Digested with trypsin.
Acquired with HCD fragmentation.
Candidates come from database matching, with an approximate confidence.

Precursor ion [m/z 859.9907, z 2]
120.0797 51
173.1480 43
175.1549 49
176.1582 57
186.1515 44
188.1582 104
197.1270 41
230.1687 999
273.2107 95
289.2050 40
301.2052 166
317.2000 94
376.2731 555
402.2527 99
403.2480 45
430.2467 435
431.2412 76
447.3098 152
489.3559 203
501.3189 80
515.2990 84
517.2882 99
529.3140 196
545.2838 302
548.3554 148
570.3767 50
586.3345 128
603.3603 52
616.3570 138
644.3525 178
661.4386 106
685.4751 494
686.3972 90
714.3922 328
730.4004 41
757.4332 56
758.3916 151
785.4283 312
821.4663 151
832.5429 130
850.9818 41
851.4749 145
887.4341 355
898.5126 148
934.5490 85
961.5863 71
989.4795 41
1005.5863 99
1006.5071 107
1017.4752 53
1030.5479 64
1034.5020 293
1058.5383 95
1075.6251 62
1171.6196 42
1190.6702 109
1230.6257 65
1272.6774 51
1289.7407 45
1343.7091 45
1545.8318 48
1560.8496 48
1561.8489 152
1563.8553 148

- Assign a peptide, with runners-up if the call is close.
  (tmt)-AEVGQALC(cam)LTAK(tmt)
Confidence: 0.99
Also possible: none in contention

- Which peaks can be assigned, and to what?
  m/z 230.1687: cleaved tag
m/z 273.2107: a1
m/z 301.2052: b1
m/z 376.2731: y1
m/z 402.2527: a2
m/z 430.2467: b2
m/z 447.3098: y2
m/z 501.3189: a3
m/z 529.3140: b3
m/z 548.3554: y3
m/z 586.3345: b4
m/z 661.4386: y4
m/z 686.3972: a5
m/z 714.3922: b5
m/z 757.4332: a6
m/z 785.4283: b6
m/z 821.4663: y5
m/z 850.9818: prec-H2O++
m/z 851.4749: prec-NH3++
m/z 898.5126: b7
m/z 934.5490: y6
m/z 1005.5863: y7
m/z 1030.5479: a8
m/z 1058.5383: b8
m/z 1171.6196: b9
m/z 1190.6702: y9
m/z 1272.6774: b10
m/z 1289.7407: y10
m/z 1343.7091: b11

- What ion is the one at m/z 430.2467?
  m/z 430.2467 is assigned as b2, that is, the first 2 residues (AE), charge 1+.

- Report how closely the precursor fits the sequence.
  Error in ppm: -7.8 (calculated m/z 859.9974).

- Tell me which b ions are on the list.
  b1, b2, b3, b4, b5, b6, b7, b8, b9, b10 and b11.